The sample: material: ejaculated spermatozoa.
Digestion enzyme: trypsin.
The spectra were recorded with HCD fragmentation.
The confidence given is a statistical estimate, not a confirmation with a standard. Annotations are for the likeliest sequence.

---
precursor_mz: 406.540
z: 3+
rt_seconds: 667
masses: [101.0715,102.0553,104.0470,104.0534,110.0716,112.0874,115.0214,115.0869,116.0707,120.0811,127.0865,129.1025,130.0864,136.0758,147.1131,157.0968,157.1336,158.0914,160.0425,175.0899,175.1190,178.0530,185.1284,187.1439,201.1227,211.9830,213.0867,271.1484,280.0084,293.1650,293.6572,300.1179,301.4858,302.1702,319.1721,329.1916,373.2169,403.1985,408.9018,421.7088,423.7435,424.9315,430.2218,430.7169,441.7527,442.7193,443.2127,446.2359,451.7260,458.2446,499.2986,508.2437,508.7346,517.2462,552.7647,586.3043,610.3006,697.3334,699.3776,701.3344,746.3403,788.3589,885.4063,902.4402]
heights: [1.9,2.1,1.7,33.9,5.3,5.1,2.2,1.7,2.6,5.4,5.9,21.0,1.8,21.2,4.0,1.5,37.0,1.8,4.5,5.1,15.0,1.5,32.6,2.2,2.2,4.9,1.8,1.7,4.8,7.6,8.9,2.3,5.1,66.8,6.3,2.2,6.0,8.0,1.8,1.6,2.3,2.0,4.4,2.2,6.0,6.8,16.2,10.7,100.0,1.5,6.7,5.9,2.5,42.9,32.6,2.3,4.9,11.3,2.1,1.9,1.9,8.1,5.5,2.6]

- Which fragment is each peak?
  {"y8 2+": 451.73, "y5 2+": 302.17, "y9 2+": 517.25, "a2": 157.13, "imm(M)": 104.05, "b2": 185.13, "y10 2+": 552.76, "y8-NH3 2+": 443.21, "y1": 175.12, "y5-NH3 2+": 293.66, "y7-NH3": 788.36, "y7 2+": 403.20, "y5-H2O 2+": 293.17, "y8-H2O 2+": 442.72, "y3": 319.17, "y9-H2O 2+": 508.24, "y8 3+": 301.49, "imm(R-NH3)": 112.09, "y8": 902.44, "y9-NH3 2+": 508.73, "y5-NH3": 586.30, "int(PSD)": 300.12, "imm(Q)": 101.07, "y6-NH3": 701.33, "y1-NH3": 158.09, "y4-NH3": 458.24}

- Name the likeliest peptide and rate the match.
  LAMPSDQRGSR 0.99